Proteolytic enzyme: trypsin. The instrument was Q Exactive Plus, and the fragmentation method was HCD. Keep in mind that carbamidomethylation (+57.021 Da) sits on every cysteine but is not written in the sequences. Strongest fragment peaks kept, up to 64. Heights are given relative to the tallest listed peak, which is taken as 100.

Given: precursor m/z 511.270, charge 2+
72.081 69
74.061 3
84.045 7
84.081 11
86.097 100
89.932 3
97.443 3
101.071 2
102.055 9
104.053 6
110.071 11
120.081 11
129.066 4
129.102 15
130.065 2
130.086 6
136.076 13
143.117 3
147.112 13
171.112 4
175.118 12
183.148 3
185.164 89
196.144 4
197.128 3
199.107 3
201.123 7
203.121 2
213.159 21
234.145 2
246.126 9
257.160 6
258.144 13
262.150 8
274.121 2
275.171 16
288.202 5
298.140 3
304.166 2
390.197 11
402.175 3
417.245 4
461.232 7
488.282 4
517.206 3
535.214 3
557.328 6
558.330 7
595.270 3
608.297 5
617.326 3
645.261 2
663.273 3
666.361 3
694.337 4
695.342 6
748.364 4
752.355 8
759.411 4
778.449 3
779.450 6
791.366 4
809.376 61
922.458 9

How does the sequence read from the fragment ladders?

Precursor at m/z 511.270 and 2+, hence neutral mass 1020.525 Da.

Take water plus a proton (19.018) as the start and read the y series from the C-terminus:
y1 147.112: +128.094 = K
y2 275.171: +128.059 = Q
y3 390.197: +115.026 = D
y4 461.232: +71.035 = A
y5 608.297: +147.065 = F
y7 752.355: +144.058 = a gap that may be G + S (this step gives no order)
y8 809.376: +57.021 = G
y9 922.458: +113.082 = L/I
Beyond the last y ion, up to the whole peptide (MH+): 99.07 = V

Result: VLG(144.058 Da)FADQK, incomplete where a mass is shown. Any L could be I.

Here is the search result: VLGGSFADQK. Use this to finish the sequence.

144.058 = GS (calculated 144.053)
Its calculated mass is 1020.524 Da, and the precursor gives 1020.525.

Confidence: secure, 99%
Fragment matches: 86.097 imm L/I | 185.164 a2 | 72.081 imm V | 809.376 y8 | 213.159 b2 | 275.171 y2 | 129.102 y1-H2O | 258.144 y2-NH3 | 147.112 y1 | 84.081 imm K-NH3 | 120.081 imm F | 390.197 y3 | 922.458 y9 | 752.355 y7 | 84.045 imm Q-NH3 | 461.232 y4 | 257.160 y2-H2O | 130.086 y1-NH3 | 608.297 y5 | 791.366 y8-H2O | 171.112 int(LG) | 143.117 int(LG-CO) | 101.071 imm Q